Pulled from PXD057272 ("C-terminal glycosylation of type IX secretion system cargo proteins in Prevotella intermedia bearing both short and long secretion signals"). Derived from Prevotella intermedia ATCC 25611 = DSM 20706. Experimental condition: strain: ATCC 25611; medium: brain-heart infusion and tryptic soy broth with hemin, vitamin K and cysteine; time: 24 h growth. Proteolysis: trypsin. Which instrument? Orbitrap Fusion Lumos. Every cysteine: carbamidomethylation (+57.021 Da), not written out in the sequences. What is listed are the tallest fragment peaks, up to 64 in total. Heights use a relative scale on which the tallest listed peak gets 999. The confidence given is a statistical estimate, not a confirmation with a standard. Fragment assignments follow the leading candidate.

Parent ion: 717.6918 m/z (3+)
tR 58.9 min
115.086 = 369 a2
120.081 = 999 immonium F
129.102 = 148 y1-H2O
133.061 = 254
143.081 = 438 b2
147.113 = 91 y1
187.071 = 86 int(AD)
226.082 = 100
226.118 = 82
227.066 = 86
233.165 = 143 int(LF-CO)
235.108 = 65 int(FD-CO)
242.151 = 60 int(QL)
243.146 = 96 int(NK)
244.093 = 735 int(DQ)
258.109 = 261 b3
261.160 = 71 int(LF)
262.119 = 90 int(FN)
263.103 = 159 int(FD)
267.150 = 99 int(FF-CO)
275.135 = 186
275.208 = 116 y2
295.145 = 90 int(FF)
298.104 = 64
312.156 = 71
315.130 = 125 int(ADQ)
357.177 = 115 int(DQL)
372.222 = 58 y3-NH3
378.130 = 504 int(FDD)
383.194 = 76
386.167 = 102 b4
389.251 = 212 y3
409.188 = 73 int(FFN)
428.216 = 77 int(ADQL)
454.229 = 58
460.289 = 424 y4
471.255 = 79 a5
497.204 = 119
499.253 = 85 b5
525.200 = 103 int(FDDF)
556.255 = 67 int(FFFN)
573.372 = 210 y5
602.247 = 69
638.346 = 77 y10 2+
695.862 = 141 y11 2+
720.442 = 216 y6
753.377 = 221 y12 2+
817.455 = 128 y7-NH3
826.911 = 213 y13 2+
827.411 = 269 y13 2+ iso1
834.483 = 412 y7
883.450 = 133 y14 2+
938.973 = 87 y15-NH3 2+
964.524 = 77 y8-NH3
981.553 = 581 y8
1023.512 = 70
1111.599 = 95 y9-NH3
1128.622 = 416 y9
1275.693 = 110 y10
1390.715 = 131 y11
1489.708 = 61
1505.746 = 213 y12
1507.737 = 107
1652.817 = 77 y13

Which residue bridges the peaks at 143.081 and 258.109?
The peaks are 115.028 apart, matching aspartate (D) with residue mass 115.027.

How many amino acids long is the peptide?
The peptide has 18 residues.

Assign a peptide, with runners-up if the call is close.
AADQLFDDFFFNFIANKK
P(correct): 99%

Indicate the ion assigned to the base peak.
What appears at m/z 120.081 is immonium F, namely the immonium ion of phenylalanine.

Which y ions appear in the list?
y1, y2, y3, y4, y5, y6, y7, y8, y9, y10, y11, y12, y13 and y14.

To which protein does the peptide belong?
DUF4348 domain-containing protein (CTM62_12010, A0A2D3LA70), residues 62 to 79 (not unique: other genes encoding it, 8).